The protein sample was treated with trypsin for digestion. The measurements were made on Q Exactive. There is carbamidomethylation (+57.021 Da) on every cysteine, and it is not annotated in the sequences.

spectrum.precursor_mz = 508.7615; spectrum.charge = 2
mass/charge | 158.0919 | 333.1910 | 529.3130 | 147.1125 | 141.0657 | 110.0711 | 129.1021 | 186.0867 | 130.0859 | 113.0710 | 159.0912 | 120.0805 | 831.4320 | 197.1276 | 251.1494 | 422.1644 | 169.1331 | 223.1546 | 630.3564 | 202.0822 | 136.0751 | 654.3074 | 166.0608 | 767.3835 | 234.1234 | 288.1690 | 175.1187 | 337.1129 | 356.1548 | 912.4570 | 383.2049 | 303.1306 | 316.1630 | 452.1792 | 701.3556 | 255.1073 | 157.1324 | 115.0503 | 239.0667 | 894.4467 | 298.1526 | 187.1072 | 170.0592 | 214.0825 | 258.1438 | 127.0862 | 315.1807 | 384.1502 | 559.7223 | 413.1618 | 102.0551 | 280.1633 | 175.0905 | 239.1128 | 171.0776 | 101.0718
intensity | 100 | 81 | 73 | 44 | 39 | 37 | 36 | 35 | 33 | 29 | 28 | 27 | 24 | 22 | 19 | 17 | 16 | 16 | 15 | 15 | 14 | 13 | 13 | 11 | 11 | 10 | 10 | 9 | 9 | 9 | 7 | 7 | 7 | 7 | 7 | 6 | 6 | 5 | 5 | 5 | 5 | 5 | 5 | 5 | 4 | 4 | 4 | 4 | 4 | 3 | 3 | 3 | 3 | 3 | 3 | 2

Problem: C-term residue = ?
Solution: Lysine, i.e. K.

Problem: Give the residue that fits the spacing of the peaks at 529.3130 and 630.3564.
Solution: For a gap of 101.0434, the match is threonine (T), with residue mass 101.0477.

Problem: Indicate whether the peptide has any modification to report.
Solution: No, nothing to report.

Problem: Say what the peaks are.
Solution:
147.11,y1
333.19,y2
529.31,y4
630.36,y5
831.43,y7
186.09,b2
129.10,y1-H2O
130.09,y1-NH3
315.18,y2-H2O
316.16,y2-NH3
255.11,b3-H2O
158.09,a2
169.13,internal PV-CO
197.13,internal PV
202.08,internal SN
303.13,internal SNT
383.20,internal PVW
159.09,Imm-W

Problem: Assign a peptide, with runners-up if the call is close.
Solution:
* NASNTPVWK [0.99]

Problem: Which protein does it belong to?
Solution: 4Fe-4S ferredoxin-type domain-containing protein (HMPREF9195_02062, A0AA87TFS3, Treponema medium), residues 171 to 179.

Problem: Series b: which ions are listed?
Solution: b2.